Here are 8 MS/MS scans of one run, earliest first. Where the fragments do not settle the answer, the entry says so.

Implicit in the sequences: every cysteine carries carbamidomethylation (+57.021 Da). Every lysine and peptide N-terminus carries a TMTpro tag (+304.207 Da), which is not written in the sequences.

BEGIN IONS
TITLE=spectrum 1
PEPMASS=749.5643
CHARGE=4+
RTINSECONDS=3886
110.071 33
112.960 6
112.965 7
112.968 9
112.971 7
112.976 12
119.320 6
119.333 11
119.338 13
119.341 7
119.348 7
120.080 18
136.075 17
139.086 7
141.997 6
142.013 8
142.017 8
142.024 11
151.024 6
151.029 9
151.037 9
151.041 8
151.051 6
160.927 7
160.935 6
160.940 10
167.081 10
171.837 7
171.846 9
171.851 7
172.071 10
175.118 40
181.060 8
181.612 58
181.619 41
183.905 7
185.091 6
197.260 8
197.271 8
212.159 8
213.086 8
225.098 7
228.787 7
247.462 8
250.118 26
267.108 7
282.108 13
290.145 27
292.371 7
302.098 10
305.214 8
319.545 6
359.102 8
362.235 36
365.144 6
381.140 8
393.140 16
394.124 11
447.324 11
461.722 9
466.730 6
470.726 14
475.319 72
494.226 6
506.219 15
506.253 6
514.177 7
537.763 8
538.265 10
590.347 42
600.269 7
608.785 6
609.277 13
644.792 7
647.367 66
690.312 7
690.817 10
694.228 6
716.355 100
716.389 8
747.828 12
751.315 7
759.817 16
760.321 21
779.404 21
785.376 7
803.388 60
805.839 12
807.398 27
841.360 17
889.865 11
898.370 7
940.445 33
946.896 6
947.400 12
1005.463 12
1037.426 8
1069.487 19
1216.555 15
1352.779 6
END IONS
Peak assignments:
ion	m/z
y1 +R	175.118
y2 +D	290.145
y4 +SE	506.219
y6 +PL	716.355
y7 +S	803.388
y8 +H	940.445
y8(2+)	470.726
y9 +E	1069.487
y10 +F	1216.555
y10(2+)	608.785
y11(2+) +Y	690.312
y12(2+) +D	747.828
y15(2+) +DAD	898.370
y16(2+) +P	946.896
b1 +G	362.235
b2 +L	475.319
b3 +N[Deamidated]	590.347
b4 +G	647.367
b5 +C	807.398
y7-H2O	785.376
y8-H2O(2+)	461.722
y10-NH3(2+)	600.269
y15-NH3(2+)	889.865
b7-H3PO4	1005.463
a2	447.324
a5	779.404
internal SP-H2O	167.081
internal SP	185.091
internal PD	213.086
internal HS	225.098
internal EH	267.108
internal DAD	302.098
internal DDY	394.124
internal PDADD	514.177
H immonium	110.071
F immonium	120.080
Y immonium	136.075
intact tag	305.214
y11(2+) iso1	690.817
y16(2+) iso1	947.400
Best hit: GLN[Deamidated]GCES[Phospho]PDADDYFEHSPLSEDR [highly likely]
Mods: deamidation on N3 and phosphorylation on S7
Elemental formula: C116[13C]7H181N30[15N]2O51PS
Order not shown by the fragments: E6-S7, D9-D11, P18-L19, S20-E21

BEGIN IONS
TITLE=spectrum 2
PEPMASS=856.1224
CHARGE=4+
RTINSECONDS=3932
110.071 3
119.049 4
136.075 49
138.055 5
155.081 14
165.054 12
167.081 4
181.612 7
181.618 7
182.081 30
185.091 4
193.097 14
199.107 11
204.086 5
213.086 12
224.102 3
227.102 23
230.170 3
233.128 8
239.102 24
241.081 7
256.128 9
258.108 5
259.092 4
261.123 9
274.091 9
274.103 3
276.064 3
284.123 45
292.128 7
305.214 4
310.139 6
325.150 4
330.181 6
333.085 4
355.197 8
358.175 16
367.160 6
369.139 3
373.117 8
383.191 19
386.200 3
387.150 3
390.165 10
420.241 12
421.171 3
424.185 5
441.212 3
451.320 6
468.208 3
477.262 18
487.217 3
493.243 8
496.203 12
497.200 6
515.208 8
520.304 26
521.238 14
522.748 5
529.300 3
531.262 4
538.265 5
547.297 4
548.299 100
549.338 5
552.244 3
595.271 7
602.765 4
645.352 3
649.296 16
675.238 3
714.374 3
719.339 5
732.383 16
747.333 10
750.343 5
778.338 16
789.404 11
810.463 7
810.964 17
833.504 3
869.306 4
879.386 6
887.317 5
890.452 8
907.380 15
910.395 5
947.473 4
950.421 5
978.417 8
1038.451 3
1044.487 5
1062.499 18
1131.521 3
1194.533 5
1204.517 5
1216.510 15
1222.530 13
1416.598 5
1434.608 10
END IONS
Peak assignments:
ion	m/z
y1 +Y	182.081
y2 +G	239.102
y3 +A	310.139
y10	1216.510
b1 +D	420.241
b2 +G	477.262
b3 +A	548.299
b4 +P	645.352
b5 +S	732.383
b6 +G	789.404
b7 +T	890.452
b8 +G	947.473
b9 +D	1062.499
b10 +C	1222.530
b12 +PD	1434.608
y3-H2O	292.128
y4-H2O	421.171
b5-H2O	714.374
b9-H2O	1044.487
b10-H2O	1204.517
b12-H2O	1416.598
a3	520.304
a10	1194.533
internal APS	256.128
internal EAG	258.108
internal TGD	274.103
internal PGE	284.123
internal GDC	333.085
internal YPP	358.175
internal PDPG	367.160
internal QEE-H2O	369.139
internal DCP	373.117
internal PGEV	383.191
internal QEE	387.150
internal PEY	390.165
internal PYY	424.185
internal PEYP	487.217
internal PDPGE	496.203
internal PSGTGD	515.208
internal YPPY	521.238
internal PYYQ	552.244
internal PDPGEV	595.271
internal PPYYQ	649.296
internal PEYPPY	747.333
internal PPYYQE	778.338
Y immonium	136.075
intact tag	305.214
Best hit: DGAPSGTGDCPDPGEVPEYPPYYQEEAGY [almost certain]
Mods: only the fixed ones
Elemental formula: C144[13C]7H210N32[15N]2O55S
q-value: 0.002
Order not shown by the fragments: P11-D12, P13-Y19, P20-E26

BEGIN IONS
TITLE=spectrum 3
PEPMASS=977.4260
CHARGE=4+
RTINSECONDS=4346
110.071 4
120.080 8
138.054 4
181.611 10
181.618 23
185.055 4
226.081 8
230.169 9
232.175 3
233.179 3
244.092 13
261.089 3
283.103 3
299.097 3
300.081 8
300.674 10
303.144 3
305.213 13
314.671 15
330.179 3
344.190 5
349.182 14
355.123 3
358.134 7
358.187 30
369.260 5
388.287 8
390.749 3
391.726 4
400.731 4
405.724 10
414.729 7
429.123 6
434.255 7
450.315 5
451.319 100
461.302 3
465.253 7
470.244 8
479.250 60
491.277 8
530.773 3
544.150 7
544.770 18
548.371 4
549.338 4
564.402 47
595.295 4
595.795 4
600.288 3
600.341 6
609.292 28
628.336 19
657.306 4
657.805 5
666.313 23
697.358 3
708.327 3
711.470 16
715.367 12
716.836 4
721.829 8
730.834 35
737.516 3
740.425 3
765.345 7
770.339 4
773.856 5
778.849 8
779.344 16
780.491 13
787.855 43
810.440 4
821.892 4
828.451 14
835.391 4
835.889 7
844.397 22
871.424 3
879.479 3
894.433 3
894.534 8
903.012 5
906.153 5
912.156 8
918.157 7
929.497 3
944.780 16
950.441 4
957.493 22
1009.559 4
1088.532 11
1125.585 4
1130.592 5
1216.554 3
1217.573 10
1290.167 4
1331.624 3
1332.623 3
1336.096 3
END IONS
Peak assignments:
ion	m/z
y1 +K	451.319
y2 +L	564.402
y3 +F	711.470
b1 +E	434.255
b2 +G	491.277
b3 +H	628.336
b3(2+)	314.671
b4 +S	715.367
b4(2+)	358.187
b5 +L	828.451
b5(2+)	414.729
b6 +E	957.493
b6(2+)	479.250
b7 +M	1088.532
b7(2+)	544.770
b8 +E	1217.573
b8(2+)	609.292
b9 +N	1331.624
b9(2+)	666.313
b10(2+) +E	730.834
b11(2+) +N	787.855
b12(2+) +L	844.397
y4-H3PO4	780.491
y4-H3PO4(2+)	390.749
y5-H3PO4	894.534
y6-H3PO4	1009.559
b4-H2O	697.358
b4-H2O(2+)	349.182
b5-H2O	810.440
b5-H2O(2+)	405.724
b6-H2O(2+)	470.244
b8-H2O(2+)	600.288
b9-H2O(2+)	657.306
b9-NH3(2+)	657.805
b10-H2O(2+)	721.829
b11-H2O(2+)	778.849
b11-NH3(2+)	779.344
b12-H2O(2+)	835.391
b12-NH3(2+)	835.889
a3	600.341
a6	929.497
internal EN-H2O	226.081
internal EN	244.092
internal EM	261.089
internal NEN	358.134
H immonium	110.071
F immonium	120.080
intact tag	305.213
b9 iso1	1332.623
Best hit: EGHSLEMENENLVENGADS[Phospho]DEDDNS[Phospho]FLK isolated at M+1 [highly likely]; else EGHSLEMENENLVEN[Deamidated]GADS[Phospho]DEDDNS[Phospho]FLK [less likely]
Deamidation and a 13C precursor both add about 1 Da.
Mods: phosphorylation on S19 and phosphorylation on S25
Elemental formula: C143[13C]14H245N37[15N]4O68P2S
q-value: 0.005
Order not shown by the fragments: V13-S25

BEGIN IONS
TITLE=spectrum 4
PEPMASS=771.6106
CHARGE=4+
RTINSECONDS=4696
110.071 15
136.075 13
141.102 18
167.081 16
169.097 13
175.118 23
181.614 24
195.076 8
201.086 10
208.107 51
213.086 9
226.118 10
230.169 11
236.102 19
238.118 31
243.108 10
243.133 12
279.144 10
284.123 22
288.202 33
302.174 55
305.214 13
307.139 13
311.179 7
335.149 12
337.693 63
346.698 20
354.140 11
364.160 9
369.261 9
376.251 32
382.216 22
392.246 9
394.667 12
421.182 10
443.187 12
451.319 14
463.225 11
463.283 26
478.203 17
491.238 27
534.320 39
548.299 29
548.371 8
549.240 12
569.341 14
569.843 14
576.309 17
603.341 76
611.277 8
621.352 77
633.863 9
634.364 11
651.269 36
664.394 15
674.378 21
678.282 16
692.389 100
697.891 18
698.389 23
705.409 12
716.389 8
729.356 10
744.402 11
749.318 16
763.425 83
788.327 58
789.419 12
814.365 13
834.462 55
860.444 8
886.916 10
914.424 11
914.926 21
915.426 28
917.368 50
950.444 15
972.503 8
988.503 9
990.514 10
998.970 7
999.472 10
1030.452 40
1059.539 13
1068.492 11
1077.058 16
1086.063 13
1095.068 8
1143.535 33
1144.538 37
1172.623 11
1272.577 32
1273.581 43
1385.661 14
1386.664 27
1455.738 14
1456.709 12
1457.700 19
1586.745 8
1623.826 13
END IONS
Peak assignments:
ion	m/z
y1 +R	175.118
y2 +C	335.149
y4 +GV	491.238
y5 +C	651.269
y6 +H	788.327
y6(2+)	394.667
y7 +E	917.368
y8 +L	1030.452
y9 +L	1143.535
y10 +E	1272.577
y11 +L	1385.661
y12 +A	1456.709
y17(2+)	914.424
b1 +A	376.251
b2 +S	463.283
b3 +A	534.320
b4 +S	621.352
b5 +A	692.389
b6 +A	763.425
b7 +A	834.462
b4-H2O	603.341
b5-H2O	674.378
b9-H3PO4	990.514
a5	664.394
internal PA-CO	141.102
internal PA	169.097
internal AE	201.086
internal PAG	226.118
internal AGGG	243.108
internal LE	243.133
H immonium	110.071
intact tag	305.214
y17(2+) iso1	914.926
y17(2+) iso2	915.426
y9 iso1	1144.538
y10 iso1	1273.581
y12 iso1	1457.700
Best hit: ASASAAASS[Phospho]PAGGGAEALELLEHCGVCR [highly likely]; else ASASAAAS[Phospho]SPAGGGAEALELLEHCGVCR [less likely]
The peaks do not settle the modification site.
Mods: phosphorylation on S9
Elemental formula: C117[13C]7H205N36[15N]2O47PS2
Order not shown by the fragments: S8-A11, G12-E16, G25-V26

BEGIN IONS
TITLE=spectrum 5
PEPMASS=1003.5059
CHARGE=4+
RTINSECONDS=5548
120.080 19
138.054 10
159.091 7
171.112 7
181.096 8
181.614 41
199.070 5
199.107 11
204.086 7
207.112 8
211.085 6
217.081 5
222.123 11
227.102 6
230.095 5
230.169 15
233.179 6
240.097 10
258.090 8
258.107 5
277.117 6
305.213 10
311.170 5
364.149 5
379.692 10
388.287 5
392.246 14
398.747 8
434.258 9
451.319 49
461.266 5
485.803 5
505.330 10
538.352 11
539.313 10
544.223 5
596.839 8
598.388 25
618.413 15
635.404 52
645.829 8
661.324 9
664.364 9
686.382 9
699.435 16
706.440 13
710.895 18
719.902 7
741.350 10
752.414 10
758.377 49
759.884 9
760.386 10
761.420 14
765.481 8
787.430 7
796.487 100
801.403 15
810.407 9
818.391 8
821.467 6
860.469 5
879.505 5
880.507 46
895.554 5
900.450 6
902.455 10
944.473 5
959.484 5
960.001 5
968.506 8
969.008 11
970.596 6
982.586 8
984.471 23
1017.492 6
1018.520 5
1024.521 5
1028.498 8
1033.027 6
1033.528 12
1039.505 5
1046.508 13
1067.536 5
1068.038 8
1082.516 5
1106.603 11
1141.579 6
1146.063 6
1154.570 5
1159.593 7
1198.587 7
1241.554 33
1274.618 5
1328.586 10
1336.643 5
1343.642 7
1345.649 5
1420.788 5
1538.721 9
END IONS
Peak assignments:
ion	m/z
y1 +K	451.319
y2 +F	598.388
y3 +T	699.435
y4 +P	796.487
y4(2+)	398.747
y5 +V	895.554
y6 +S	982.586
b1 +S	392.246
b8(2+)	645.829
b10(2+) +LD	759.884
b11(2+) +T	810.407
b15(2+)	1017.492
b2-H3PO4	461.266
b5-H3PO4(2+)	434.258
b8-H3PO4(2+)	596.839
b10-H3PO4	1420.788
b10-H3PO4(2+)	710.895
b11-H3PO4(2+)	761.420
b11-H2O(2+)	801.403
b13-H3PO4(2+)	860.469
b13-H2O(2+)	900.450
b15-H3PO4(2+)	968.506
b16-H3PO4(2+)	1033.027
internal SFE	364.149
internal PTSEE	544.223
F immonium	120.080
intact tag	305.213
b10(2+) iso1	760.386
b15-H3PO4(2+) iso1	969.008
b16-H3PO4(2+) iso1	1033.528
Best hit: SS[Phospho]LHRPLDLDTPTSEESSSSFEQLSVPTFK isolated at M+1 [highly likely]
Mods: phosphorylation on S2
Elemental formula: C160[13C]14H276N39[15N]4O62P
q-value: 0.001
Order not shown by the fragments: S2-D8, L9-D10, P12-E15, E16-L24

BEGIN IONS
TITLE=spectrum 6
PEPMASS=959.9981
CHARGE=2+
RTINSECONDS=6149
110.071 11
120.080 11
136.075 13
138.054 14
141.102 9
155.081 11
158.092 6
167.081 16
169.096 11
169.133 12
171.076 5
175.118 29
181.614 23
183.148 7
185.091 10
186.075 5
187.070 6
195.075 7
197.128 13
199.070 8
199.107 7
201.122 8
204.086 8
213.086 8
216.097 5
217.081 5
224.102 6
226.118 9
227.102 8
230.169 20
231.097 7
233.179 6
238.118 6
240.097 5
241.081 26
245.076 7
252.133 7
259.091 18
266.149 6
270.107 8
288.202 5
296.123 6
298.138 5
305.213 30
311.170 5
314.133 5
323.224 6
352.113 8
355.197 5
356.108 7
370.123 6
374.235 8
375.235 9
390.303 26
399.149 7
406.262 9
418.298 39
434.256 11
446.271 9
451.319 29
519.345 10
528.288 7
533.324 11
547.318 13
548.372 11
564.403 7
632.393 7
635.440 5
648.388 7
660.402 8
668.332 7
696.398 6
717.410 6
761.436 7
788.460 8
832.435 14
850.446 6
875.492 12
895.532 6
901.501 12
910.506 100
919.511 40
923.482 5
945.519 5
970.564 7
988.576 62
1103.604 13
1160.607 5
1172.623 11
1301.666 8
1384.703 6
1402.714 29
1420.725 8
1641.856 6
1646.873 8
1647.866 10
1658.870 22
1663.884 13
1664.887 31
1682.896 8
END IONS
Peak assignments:
ion	m/z
y1 +R	175.118
y2 +I	288.202
y3 +S	375.235
y4 +A	446.271
y5 +T	547.318
y6 +L	660.402
y7 +Q	788.460
y8 +S	875.492
y9 +L	988.576
y10 +D	1103.604
b1 +I	418.298
b2 +T	519.345
b3 +E	648.388
y1-NH3	158.092
y9-H2O	970.564
y11-H3PO4	1172.623
y12-H3PO4	1301.666
y13-H3PO4	1402.714
b4-H3PO4	717.410
b5-H3PO4	832.435
b6-H3PO4	945.519
b8-H3PO4	1160.607
a1	390.303
prec-H3PO4(2+)	910.506
intact tag	305.213
Best hit: ITES[Phospho]DLSQLTASIR isolated at M+1 [almost certain]
Mods: phosphorylation on S4
Elemental formula: C72[13C]7H138N19[15N]2O31P
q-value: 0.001
Order not shown by the fragments: none

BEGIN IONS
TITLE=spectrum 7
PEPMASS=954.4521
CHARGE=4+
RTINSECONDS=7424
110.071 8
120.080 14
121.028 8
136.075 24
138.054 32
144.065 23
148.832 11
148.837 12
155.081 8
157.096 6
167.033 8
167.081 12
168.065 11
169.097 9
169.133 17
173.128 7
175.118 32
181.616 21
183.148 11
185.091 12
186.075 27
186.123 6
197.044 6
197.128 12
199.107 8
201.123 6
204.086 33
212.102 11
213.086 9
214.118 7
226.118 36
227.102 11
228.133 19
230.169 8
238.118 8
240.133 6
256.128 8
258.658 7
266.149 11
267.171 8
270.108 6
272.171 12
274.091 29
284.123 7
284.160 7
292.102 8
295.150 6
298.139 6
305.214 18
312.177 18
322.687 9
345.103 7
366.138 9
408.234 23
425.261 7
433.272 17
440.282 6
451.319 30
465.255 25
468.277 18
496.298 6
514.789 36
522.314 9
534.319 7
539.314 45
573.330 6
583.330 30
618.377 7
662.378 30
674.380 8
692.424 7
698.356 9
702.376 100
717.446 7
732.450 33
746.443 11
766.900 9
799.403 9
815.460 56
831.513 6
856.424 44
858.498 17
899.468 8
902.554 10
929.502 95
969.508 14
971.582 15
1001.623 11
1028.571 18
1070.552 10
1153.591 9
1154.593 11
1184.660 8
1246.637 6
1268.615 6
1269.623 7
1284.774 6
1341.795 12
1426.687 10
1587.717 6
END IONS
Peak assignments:
ion	m/z
y1 +R	175.118
y2 +H	312.177
y3 +L	425.261
y4 +A	496.298
y5 +S	583.330
y6 +D	698.356
y7 +T	799.403
y8 +G	856.424
y9 +I	969.508
y10 +T	1070.552
b1 +Y	468.277
b2 +A	539.314
b3 +Y	702.376
b4 +L	815.460
b5 +N	929.502
b6 +V	1028.571
b8 +VG	1184.660
y2-NH3	295.150
y3-NH3	408.234
a1	440.282
a3	674.380
H immonium	110.071
F immonium	120.080
Y immonium	136.075
intact tag	305.214
Best hit: YAYLNVVGM[Oxidation]VGSIDN[Deamidated]DFCGTDMTIGTDSALHR isolated at M+1 [less likely]; else YAYLNVVGMVGSIDNDFCGTDM[Oxidation]TIGTDSALHR isolated at M+2 [less likely]; else YAYLNVVGM[Oxidation]VGSIDNDFCGTDMTIGTDSALHR isolated at M+2 [less likely]

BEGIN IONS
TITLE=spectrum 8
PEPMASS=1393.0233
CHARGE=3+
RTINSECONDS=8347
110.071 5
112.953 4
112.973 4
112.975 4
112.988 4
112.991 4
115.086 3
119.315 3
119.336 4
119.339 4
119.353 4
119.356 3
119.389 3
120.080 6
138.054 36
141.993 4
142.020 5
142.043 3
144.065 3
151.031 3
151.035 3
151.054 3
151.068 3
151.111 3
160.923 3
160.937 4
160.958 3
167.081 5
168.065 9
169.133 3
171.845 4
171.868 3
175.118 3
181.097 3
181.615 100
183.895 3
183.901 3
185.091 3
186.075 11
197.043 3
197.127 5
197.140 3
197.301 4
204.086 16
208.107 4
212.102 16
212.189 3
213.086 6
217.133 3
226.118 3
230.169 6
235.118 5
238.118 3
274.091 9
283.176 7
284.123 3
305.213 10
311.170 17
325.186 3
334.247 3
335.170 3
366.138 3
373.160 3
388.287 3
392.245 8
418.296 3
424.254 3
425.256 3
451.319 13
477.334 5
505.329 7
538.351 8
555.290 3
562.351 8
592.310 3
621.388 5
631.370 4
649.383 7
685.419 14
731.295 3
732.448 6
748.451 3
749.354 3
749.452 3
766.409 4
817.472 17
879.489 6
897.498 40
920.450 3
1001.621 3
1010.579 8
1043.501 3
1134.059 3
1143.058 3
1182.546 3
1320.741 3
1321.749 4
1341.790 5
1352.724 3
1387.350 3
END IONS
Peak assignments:
ion	m/z
y1 +K	451.319
y2 +S	538.351
y3 +F	685.419
y5 +PD	897.498
y6 +L	1010.579
y9 +PNV	1320.741
b1 +S	392.245
b2 +L	505.329
b3 +G	562.351
b4 +S	649.383
b5 +V	748.451
y5-H2O	879.489
b4-H2O	631.370
b6-H3PO4	817.472
a2	477.334
a4	621.388
internal PNV	311.170
internal PNVL	424.254
internal PFPNV	555.290
H immonium	110.071
F immonium	120.080
intact tag	305.213
b5 iso1	749.452
y9 iso1	1321.749
Best hit: SLGSVS[Phospho]PSSSGFSS[Phospho]PHSGSTISIPFPNVLPDFSK isolated at M+2 [less likely]; else SLGSVS[Phospho]PSSSGFSSPHSGSTIS[Phospho]IPFPNVLPDFSK isolated at M+2 [less likely]; else SLGSVS[Phospho]PSSSGFSSPHS[Phospho]GSTISIPFPNVLPDFSK isolated at M+2 [less likely]; else SLGSVS[Phospho]PSSSGFSSPHSGS[Phospho]TISIPFPNVLPDFSK isolated at M+2 [less likely]
The peaks do not settle the modification site.

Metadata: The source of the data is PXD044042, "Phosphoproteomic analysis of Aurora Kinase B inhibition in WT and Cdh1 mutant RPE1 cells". Species sampled: Homo sapiens. Conditions of this sample: strain: RPE1; material: cells; tmt mix: wild type and Cdh1 mutant, barasertib and untreated. Proteins were subjected to digestion with trypsin. For these measurements the instrument was Orbitrap Eclipse and fragmentation was done by HCD.